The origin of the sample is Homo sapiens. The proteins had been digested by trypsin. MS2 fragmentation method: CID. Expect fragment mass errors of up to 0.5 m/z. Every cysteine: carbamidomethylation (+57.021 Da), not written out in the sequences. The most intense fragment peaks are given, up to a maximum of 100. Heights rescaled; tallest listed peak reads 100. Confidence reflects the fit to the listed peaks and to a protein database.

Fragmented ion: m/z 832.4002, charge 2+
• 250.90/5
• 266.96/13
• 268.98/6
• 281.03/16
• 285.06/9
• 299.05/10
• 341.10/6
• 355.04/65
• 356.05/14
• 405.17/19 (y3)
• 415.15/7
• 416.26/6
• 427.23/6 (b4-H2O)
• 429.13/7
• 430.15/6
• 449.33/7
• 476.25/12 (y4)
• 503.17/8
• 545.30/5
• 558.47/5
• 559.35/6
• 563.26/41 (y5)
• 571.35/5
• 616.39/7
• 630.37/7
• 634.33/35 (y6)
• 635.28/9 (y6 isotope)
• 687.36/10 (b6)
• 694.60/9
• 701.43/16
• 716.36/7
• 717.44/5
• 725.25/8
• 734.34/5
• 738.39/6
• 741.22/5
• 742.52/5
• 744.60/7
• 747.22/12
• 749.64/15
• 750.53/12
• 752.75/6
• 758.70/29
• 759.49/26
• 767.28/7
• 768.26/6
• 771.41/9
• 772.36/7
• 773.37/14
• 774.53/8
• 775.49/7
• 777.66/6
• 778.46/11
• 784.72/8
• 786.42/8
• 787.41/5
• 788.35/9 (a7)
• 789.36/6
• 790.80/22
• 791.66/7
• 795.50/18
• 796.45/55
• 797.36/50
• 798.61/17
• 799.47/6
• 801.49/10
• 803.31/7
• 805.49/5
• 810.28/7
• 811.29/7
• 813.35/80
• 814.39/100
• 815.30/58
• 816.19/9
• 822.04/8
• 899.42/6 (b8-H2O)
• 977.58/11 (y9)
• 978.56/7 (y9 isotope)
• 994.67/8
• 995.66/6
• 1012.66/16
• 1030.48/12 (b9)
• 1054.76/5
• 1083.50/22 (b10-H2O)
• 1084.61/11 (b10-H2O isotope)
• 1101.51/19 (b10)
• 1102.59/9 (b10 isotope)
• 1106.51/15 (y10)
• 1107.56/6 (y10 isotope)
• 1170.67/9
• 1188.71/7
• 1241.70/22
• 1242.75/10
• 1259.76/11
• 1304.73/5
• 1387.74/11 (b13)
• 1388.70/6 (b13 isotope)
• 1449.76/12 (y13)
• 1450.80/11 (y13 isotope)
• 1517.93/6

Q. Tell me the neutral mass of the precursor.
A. It is 1662.786 Da, since (m/z − 1.00728) × 2 gives that value.

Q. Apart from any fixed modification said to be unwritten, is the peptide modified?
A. Nope.

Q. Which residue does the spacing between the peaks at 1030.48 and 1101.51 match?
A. The peaks are 71.03 apart, matching alanine (A) with residue mass 71.04.

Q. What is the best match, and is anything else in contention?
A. TIDDLEETLASAKEE 0.99

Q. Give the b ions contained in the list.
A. b6, b9, b10 and b13.

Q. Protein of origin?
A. Isoform 2 of Tropomyosin beta chain (TPM2, P07951-2), residues 252 to 266 (not unique: other genes encoding it, 1).